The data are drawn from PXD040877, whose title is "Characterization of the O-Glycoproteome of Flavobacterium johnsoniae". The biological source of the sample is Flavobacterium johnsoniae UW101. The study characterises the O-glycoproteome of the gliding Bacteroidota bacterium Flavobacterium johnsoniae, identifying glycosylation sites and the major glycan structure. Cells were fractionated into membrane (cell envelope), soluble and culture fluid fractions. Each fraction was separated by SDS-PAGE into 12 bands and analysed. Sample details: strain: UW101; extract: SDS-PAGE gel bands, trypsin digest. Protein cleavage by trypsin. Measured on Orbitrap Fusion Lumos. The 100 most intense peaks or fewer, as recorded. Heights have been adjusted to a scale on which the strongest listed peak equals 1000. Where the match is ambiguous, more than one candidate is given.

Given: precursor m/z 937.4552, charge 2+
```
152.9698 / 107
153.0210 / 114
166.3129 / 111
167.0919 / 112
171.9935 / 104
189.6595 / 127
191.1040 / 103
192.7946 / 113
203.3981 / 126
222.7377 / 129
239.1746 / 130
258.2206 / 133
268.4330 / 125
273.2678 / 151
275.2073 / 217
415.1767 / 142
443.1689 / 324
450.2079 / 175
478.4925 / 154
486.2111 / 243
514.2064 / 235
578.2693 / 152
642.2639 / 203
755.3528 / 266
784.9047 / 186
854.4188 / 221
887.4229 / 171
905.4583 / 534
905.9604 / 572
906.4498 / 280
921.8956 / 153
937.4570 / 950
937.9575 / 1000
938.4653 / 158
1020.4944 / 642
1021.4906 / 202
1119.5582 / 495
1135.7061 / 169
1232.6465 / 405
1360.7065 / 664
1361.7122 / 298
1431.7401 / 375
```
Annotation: y2 (275.2073), a4 (415.1767), b4 (443.1689), b5-CH4SO (450.2079), a5 (486.2111), b5 (514.2064), b7-CH4SO (578.2693), b7 (642.2639), b8 (755.3528), y17²⁺ (784.9047), b9 (854.4188), parent-CH4SO²⁺ (905.4583), parent-CH4SO²⁺ M+1 (905.9604), y9 (906.4498), parent²⁺ (937.4570), parent²⁺ M+1 (937.9575), parent²⁺ M+2 (938.4653), y11 (1020.4944), y11 M+1 (1021.4906), y12 (1119.5582), y13 (1232.6465), y15 (1360.7065), y15 M+1 (1361.7122), y16 (1431.7401)
Hits: {"TM[+15.9949]GHAGAIVGGSDDTAAAKK": 0.90}
PTMs: oxidation on M2; Theoretical neutral mass: 1872.9000 Da; Precursor mass error: -2.2 ppm; Neutral mass: 1872.896 Da; Stretches of unproven order: T1-G3, G6-A7, S12-A18